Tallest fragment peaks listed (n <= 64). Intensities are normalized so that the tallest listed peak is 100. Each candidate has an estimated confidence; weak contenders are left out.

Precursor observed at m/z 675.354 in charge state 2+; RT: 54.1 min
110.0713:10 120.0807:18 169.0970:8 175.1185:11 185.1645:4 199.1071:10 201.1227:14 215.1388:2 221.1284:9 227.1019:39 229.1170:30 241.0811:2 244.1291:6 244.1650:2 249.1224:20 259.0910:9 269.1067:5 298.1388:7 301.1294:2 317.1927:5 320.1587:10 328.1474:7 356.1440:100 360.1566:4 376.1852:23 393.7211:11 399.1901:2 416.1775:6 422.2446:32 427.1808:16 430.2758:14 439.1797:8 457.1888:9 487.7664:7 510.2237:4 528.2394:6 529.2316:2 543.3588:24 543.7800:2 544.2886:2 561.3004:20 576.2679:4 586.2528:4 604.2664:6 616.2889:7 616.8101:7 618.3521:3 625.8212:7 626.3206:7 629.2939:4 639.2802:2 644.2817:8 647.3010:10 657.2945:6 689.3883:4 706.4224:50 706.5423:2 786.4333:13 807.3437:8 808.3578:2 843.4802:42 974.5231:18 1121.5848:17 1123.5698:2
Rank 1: VEFMHYIIAAR [very high]
Modified residues: none | Bonds covered: 9 of 10 | Observed mass: 1348.693 Da
Annotated peaks:
imm(H) 110.0713
imm(F) 120.0807
y1 175.1185
a2 201.1227
b2 229.1170
internal MH 269.1067
internal HY 301.1294
y3 317.1927
b3 376.1852
y7(2+) 422.2446
y4 430.2758
y8(2+) 487.7664
y5 543.3588
b9-H2O(2+) 543.7800
y9(2+) 561.3004
a5 616.2889
y10-H2O(2+) 616.8101
y10(2+) 625.8212
y10(2+)+i 626.3206
b5 644.2817
y6-NH3 689.3883
y6 706.4224
b6 807.3437
y7 843.4802
y8 974.5231
y9 1121.5848

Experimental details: The sample was taken from Homo sapiens. Peptide fragmentation: HCD.